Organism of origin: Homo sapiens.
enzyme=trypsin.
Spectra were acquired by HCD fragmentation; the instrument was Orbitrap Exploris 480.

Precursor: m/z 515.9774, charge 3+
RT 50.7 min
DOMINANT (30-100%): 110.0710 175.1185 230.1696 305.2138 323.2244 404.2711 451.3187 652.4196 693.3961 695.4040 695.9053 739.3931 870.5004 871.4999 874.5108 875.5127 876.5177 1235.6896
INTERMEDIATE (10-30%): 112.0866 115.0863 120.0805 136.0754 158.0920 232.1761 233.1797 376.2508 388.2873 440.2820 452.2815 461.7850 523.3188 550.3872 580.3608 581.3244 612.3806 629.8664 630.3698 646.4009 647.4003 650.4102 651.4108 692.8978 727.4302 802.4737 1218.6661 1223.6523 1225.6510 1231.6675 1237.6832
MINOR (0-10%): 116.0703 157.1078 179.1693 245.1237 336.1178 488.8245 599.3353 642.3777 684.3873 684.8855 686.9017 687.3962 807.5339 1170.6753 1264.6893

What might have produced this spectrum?
* (tmtpro)-AFTN(deam)SK(tmtpro)IR, 99%

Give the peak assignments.
y1 at 175.1185 | y4 at 807.5339 | y4++ at 404.2711 | y5++ at 461.7850 | y7 at 1170.6753 | b1 at 376.2508 | b2 at 523.3188 | b4 at 739.3931 | b6++ at 629.8664 | y1-H2O at 157.1078 | y1-NH3 at 158.0920 | immonium R-NH3 at 112.0866 | immonium F at 120.0805 | tag ion at 305.2138 | b6++ iso1 at 630.3698

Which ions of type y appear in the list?
y1, y4, y5 and y7.

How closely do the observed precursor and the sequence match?
A theoretical m/z of 515.9797 puts the error at -4.4 ppm.

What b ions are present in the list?
b1, b2, b4 and b6.